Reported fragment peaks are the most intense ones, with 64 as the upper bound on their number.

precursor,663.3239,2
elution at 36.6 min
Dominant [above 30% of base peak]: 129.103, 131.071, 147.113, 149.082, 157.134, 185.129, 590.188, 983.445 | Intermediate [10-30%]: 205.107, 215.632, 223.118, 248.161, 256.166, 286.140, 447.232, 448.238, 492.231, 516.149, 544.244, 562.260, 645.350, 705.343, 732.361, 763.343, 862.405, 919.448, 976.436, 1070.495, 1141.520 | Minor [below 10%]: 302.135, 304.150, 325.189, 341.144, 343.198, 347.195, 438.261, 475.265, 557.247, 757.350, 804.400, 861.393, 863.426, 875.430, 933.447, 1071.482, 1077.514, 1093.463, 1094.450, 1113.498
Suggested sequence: LAASPENVSM(+15.99)YK - confident, 99%
PTMs: oxidation on M10; Elemental formula: C57H92N14O20S; Precursor error: -0.0 ppm; Backbone bonds with an ion: 6 of 11; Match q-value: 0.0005; Observed mass: 1324.633 Da; Order taken from the database: L1-A2, P5-E6, N7-V8, S9-Y11
Peak labels: 129.103 y1-H2O, 147.113 y1, 157.134 a2, 185.129 b2, 256.166 b3, 325.189 b4-H2O, 341.144 int PEN, 343.198 b4, 492.231 y8²⁺, 544.244 y4, 562.260 y10-H2O²⁺, 757.350 y6, 919.448 y8-CH4SO, 983.445 y8, 1141.520 y10

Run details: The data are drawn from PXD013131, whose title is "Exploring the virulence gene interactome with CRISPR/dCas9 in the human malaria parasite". The material is from Plasmodium falciparum 3D7. Experimental condition: strain: 3D7. Digestion of the proteins employed trypsin. Instrument: Q Exactive HF-X, HCD.